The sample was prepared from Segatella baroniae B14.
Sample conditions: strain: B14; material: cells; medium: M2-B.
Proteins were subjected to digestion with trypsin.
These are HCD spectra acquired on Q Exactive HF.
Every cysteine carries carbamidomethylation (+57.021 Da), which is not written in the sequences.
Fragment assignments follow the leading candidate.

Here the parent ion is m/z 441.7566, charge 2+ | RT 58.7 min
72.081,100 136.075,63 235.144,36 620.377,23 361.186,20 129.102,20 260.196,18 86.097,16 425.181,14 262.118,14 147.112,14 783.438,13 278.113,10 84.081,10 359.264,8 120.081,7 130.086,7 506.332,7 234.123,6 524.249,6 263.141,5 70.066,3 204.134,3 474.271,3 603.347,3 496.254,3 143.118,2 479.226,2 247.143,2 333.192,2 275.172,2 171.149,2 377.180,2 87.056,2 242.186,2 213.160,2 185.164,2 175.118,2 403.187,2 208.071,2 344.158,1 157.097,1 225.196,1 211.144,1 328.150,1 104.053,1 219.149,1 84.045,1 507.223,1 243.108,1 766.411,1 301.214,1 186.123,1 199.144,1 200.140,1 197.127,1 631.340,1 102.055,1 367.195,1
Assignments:
- 72.081: V immonium
- 84.081: K-NH3 immonium
- 86.097: L/I immonium
- 87.056: N immonium
- 120.081: F immonium
- 129.102: y1-H2O
- 130.086: y1-NH3
- 136.075: Y immonium
- 147.112: y1
- 185.164: internal VL-CO
- 213.160: internal VL
- 219.149: internal FV-CO
- 234.123: internal NF-CO
- 235.144: a2
- 242.186: y2-H2O
- 247.143: internal FV
- 260.196: y2
- 262.118: internal NF
- 263.141: b2
- 278.113: internal YN
- 359.264: y3
- 361.186: internal NFV
- 377.180: b3
- 425.181: internal YNF
- 474.271: internal NFVL
- 496.254: a4
- 506.332: y4
- 507.223: b4-NH3
- 524.249: b4
- 603.347: y5-NH3
- 620.377: y5
- 766.411: y6-NH3
- 783.438: y6
Best match: VYNFVLK
Estimated confidence: 99%
Error: -2.8 ppm | Bond coverage: 6 of 6 | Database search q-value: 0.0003 | Source protein: Uncharacterized protein (PBR_0497, D8DT03) | Species: Segatella baroniae